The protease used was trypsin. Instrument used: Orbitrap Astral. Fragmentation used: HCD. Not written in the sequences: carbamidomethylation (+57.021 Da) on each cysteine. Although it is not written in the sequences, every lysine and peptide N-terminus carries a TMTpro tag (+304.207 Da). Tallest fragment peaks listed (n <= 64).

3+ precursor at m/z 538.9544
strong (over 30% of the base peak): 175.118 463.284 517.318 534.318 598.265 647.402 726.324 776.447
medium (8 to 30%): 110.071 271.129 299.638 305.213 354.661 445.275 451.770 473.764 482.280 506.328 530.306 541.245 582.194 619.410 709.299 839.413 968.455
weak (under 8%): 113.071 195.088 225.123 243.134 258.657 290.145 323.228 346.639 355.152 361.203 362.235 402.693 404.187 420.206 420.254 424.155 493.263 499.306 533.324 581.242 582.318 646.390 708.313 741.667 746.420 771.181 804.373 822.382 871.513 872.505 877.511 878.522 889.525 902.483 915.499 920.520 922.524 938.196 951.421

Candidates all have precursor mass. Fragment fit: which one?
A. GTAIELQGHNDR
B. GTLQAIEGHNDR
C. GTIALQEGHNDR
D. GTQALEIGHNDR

Answer: A
Series b and y, matched ions: 17 for A, 9 for B, 11 for C and 9 for D.

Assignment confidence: very strong
What each peak is: 110.071 H immonium | 175.118 y1 | 195.088 GH internal | 225.123 IE-H2O internal | 243.134 IE internal | 271.129 y4²⁺ | 290.145 y2 | 299.638 y5²⁺ | 305.213 tag ion | 354.661 y6-H2O²⁺ | 355.152 y6-NH3²⁺ | 362.235 b1 | 404.187 y3 | 420.206 y7²⁺ | 424.155 GHND internal | 445.275 b2-H2O | 463.284 b2 | 506.328 a3 | 534.318 b3 | 541.245 y4 | 581.242 y5-NH3 | 598.265 y5 | 619.410 a4 | 647.402 b4 | 708.313 y6-H2O | 709.299 y6-NH3 | 726.324 y6 | 776.447 b5 | 822.382 y7-NH3 | 839.413 y7 | 871.513 b6-H2O | 889.525 b6 | 951.421 y8-NH3 | 968.455 y8